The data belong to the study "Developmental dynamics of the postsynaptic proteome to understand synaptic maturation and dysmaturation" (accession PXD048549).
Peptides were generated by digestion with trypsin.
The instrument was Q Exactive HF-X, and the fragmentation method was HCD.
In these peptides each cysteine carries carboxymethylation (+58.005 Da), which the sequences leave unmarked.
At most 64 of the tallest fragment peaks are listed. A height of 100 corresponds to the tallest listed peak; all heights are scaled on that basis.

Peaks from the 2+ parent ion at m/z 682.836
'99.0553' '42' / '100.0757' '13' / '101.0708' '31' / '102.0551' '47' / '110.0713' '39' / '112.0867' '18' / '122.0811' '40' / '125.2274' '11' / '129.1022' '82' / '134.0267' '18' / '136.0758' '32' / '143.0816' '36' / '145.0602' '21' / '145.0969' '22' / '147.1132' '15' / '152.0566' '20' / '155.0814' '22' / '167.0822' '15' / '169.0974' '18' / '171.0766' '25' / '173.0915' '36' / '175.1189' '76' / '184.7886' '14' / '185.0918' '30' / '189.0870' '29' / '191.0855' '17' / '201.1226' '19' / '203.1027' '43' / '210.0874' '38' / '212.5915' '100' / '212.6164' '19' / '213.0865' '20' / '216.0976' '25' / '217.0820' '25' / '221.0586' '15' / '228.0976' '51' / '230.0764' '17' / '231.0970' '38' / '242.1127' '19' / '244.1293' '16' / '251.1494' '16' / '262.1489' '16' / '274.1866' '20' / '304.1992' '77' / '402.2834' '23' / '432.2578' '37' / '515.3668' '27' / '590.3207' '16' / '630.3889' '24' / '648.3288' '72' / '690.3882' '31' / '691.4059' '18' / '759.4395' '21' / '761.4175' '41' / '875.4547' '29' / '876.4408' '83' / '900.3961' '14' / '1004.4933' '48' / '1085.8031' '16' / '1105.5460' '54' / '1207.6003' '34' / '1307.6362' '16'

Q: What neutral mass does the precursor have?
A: The value is 1363.657 Da, the product of (m/z − 1.00728) and 2.

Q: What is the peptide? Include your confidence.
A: ATSTQDLSEGISR, firm, 99%

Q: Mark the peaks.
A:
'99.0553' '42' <?> / '100.0757' '13' <?> / '101.0708' '31' <imm. Q> / '102.0551' '47' <imm. E> / '110.0713' '39' <?> / '112.0867' '18' <imm. R-NH3> / '122.0811' '40' <?> / '125.2274' '11' <?> / '129.1022' '82' <?> / '134.0267' '18' <?> / '136.0758' '32' <?> / '143.0816' '36' <?> / '145.0602' '21' <?> / '145.0969' '22' <a2> / '147.1132' '15' <?> / '152.0566' '20' <?> / '155.0814' '22' <b2-H2O> / '167.0822' '15' <?> / '169.0974' '18' <?> / '171.0766' '25' <?> / '173.0915' '36' <b2> / '175.1189' '76' <y1> / '184.7886' '14' <?> / '185.0918' '30' <?> / '189.0870' '29' <?> / '191.0855' '17' <?> / '201.1226' '19' <?> / '203.1027' '43' <?> / '210.0874' '38' <?> / '212.5915' '100' <?> / '212.6164' '19' <?> / '213.0865' '20' <?> / '216.0976' '25' <?> / '217.0820' '25' <?> / '221.0586' '15' <?> / '228.0976' '51' <?> / '230.0764' '17' <?> / '231.0970' '38' <?> / '242.1127' '19' <b3-H2O> / '244.1293' '16' <?> / '251.1494' '16' <?> / '262.1489' '16' <y2> / '274.1866' '20' <?> / '304.1992' '77' <?> / '402.2834' '23' <?> / '432.2578' '37' <y4> / '515.3668' '27' <?> / '590.3207' '16' <?> / '630.3889' '24' <?> / '648.3288' '72' <y6> / '690.3882' '31' <?> / '691.4059' '18' <?> / '759.4395' '21' <?> / '761.4175' '41' <y7> / '875.4547' '29' <?> / '876.4408' '83' <y8> / '900.3961' '14' <?> / '1004.4933' '48' <y9> / '1085.8031' '16' <?> / '1105.5460' '54' <y10> / '1207.6003' '34' <?> / '1307.6362' '16' <?>

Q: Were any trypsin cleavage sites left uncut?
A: No site was missed.

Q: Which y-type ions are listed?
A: y1, y2, y4, y6, y7, y8, y9 and y10.